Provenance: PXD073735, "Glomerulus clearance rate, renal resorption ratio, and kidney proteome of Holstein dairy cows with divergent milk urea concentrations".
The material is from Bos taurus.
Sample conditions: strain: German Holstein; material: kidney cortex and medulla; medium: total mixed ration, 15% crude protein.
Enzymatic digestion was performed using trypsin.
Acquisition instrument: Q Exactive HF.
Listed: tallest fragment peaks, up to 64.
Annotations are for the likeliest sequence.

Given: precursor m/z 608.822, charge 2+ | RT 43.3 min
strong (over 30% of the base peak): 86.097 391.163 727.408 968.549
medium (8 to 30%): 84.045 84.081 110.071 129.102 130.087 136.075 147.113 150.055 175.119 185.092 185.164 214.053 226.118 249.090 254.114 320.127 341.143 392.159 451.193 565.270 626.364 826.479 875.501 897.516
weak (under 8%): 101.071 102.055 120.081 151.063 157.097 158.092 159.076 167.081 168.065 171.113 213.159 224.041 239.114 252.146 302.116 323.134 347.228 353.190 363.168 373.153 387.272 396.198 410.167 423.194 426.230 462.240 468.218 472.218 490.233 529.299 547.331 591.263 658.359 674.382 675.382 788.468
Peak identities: 84.045 (Q-NH3 immonium); 86.097 (L/I immonium); 101.071 (Q immonium); 158.092 (y1-NH3); 171.113 (internal-AV); 175.119 (y1); 185.092 (b2-CH4SO); 185.164 (internal-VI-CO); 213.159 (internal-VI); 226.118 (internal-PQ); 249.090 (b2); 302.116 (b3-H2O); 320.127 (b3); 341.143 (internal-PQD); 363.168 (a4); 373.153 (b4-H2O); 387.272 (y3); 391.163 (b4); 462.240 (a5); 472.218 (b5-H2O); 490.233 (b5); 727.408 (y6); 826.479 (y7); 897.516 (y8); 968.549 (y9)
Ranked matches:
* TM(+15.99)AAVPQDVIR - 99%
Explained intensity: 56%
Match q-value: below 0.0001
Species: Bos taurus
Measured neutral mass: 1215.629 Da
Order taken from the database: T1-M2, P6-D8, V9-I10